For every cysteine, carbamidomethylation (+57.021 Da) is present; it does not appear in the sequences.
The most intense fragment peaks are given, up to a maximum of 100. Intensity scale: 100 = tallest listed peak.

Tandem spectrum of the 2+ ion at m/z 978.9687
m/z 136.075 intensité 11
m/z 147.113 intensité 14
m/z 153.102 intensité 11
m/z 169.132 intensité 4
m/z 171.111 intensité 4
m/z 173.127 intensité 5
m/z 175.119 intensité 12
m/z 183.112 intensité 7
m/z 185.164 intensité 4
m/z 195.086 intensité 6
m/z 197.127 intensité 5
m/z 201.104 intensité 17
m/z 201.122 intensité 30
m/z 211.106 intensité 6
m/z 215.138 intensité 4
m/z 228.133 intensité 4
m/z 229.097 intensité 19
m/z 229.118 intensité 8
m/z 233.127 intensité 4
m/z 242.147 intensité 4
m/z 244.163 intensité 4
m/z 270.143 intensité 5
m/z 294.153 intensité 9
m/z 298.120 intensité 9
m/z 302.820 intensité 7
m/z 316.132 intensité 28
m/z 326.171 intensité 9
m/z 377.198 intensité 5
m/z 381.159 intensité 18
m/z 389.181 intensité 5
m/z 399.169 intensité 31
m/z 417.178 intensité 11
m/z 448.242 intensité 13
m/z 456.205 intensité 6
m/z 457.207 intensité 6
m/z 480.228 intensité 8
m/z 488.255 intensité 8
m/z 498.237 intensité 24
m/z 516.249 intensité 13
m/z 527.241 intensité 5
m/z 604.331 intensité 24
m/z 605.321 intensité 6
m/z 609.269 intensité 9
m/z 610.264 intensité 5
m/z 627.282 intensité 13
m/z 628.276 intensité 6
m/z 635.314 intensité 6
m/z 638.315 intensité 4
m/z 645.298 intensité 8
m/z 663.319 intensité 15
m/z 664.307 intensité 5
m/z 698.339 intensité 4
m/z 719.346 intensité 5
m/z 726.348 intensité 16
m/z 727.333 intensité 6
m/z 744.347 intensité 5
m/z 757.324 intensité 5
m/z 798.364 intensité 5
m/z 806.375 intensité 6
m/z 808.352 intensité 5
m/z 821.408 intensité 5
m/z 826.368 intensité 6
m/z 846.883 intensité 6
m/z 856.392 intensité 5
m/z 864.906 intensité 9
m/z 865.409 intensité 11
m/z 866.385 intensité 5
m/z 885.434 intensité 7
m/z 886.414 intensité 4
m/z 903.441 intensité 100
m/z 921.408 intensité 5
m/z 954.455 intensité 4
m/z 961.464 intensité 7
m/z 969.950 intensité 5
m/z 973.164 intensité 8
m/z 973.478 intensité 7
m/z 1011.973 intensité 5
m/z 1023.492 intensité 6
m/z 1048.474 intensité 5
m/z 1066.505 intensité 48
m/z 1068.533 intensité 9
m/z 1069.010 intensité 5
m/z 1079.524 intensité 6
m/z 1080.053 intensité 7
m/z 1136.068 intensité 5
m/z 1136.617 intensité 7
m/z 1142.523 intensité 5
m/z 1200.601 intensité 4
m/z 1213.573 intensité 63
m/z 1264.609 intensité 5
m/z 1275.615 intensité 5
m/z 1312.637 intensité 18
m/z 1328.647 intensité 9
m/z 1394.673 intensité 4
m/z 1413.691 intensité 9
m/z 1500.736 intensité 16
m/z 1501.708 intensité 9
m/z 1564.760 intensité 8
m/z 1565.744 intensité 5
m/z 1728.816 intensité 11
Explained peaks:
ion	m/z
imm Y	136.075
y1	147.113
internal VP-CO	169.132
internal VA	171.111
internal VP	197.127
a2	201.122
b2-H2O	211.106
internal GVA	228.133
b2	229.118
internal PMS-H2O	298.120
internal PMS	316.132
b3	326.171
y3	377.198
internal PMST	417.178
y4	448.242
b4	457.207
internal PMSTV	516.249
y6	604.331
b6-H2O	627.282
b6	645.298
internal PMSTVF	663.319
y13-H2O^2	698.339
y7	719.346
b7-H2O	726.348
b7	744.347
y8	806.375
y16-NH3^2	856.392
y16^2	864.906
y16^2 iso1	865.409
y9-H2O	885.434
y9-NH3	886.414
y9	903.441
parent-H2O^2	969.950
y10	1066.505
y11	1213.573
y12	1312.637
y13	1413.691
y14	1500.736
y16	1728.816
Match: [+42.0106]-SVPMSTVFYPSDGVATEK (85%)
Modifications: acetylation on the N-terminus
Formula: C87H133N19O30S
Calculated mass: 1955.9186 Da
Precursor error: +2.1 ppm
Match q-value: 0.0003
Protein: Transketolase (Tkt, P40142)
Protein positions: 439-456
Species: Mus musculus
Observed mass: 1955.923 Da
Residues the ladder does not order: S1-V2, G13-V14, T16-E17

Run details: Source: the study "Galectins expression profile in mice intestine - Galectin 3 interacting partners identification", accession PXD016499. Source organism: Mus musculus. The study asks whether glycolipid- and galectin-driven (GL-Lect) endocytosis operates in mouse intestinal enterocytes. Galectins in jejunum enterocyte lysates were enriched with lactose beads and identified by MS. His-tagged galectin-3 bound to jejunum (versus PBS alone) was pulled down with Ni-NTA to identify its binding partners. Proteins were subjected to digestion with trypsin. These are HCD spectra.